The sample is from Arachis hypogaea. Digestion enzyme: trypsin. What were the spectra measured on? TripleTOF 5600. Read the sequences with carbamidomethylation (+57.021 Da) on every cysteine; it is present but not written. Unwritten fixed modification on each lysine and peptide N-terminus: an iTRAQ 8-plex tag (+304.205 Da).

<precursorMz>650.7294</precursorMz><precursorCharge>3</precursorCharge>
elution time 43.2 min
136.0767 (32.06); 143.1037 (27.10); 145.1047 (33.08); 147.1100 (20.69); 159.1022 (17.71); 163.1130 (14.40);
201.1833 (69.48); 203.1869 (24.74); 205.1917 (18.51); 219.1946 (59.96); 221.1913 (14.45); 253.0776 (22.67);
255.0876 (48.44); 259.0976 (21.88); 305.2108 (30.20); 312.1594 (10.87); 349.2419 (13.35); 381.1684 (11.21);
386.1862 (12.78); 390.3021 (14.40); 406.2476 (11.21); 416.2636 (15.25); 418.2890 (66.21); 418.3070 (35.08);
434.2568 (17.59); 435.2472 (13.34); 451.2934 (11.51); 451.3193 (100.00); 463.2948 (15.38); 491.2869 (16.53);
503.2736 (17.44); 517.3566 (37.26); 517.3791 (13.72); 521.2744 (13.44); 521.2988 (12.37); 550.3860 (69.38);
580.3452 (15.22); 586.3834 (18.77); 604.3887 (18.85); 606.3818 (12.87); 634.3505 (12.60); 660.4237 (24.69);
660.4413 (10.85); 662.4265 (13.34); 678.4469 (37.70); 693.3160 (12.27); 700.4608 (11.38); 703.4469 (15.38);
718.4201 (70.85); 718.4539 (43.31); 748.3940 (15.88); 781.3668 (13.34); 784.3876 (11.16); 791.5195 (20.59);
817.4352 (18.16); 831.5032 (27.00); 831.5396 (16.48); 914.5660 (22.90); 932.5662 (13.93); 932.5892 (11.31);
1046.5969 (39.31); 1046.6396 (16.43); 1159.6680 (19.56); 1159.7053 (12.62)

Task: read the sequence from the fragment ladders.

The 3+ precursor ion, m/z 650.7294, has neutral mass 1949.166 Da.

The y series is read from the C-terminus and starts from water plus a proton (19.018):
y1 451.3193: +432.3015 = K(+304.21)
y2 550.3860: +99.0667 = V
y3 678.4469: +128.0609 = Q
y4 791.5195: +113.0726 = L/I
Interval from the last y ion to the full peptide (MH+): 1158.65 = an unassigned stretch

Start at 1.007 (a proton) and follow the b series from the N-terminus:
b1 418.2890: +417.2817 = L/I with the terminal +304.21
b2 517.3566: +99.0676 = V
b3 604.3887: +87.0321 = S
b? 932.5662: +328.1775 = an unassigned stretch
b? 1046.5969: +114.0307 = N

Joining the ladders at b 1046.5969 and y 791.5195: 113.06 = L/I

So far the sequence reads LVS[328.1775 Da]NLLQVK, with masses in place of the unread parts. Read L as L or I.

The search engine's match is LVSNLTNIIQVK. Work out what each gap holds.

328.1775 Da is NLT, whose residues add up to 328.175.
The peptide's calculated mass is 1949.213 Da.

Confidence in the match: 0.99
Identified fragments:
451.3193  y1
550.3860  y2
418.2890  b1
718.4539  b4
1046.5969  b7
678.4469  y3
517.3566  b2
305.2108  tag ion
914.5660  b6-H2O
791.5195  y4
604.3887  b3
586.3834  b3-H2O
831.5396  b5
390.3021  a1
932.5662  b6
1159.7053  b8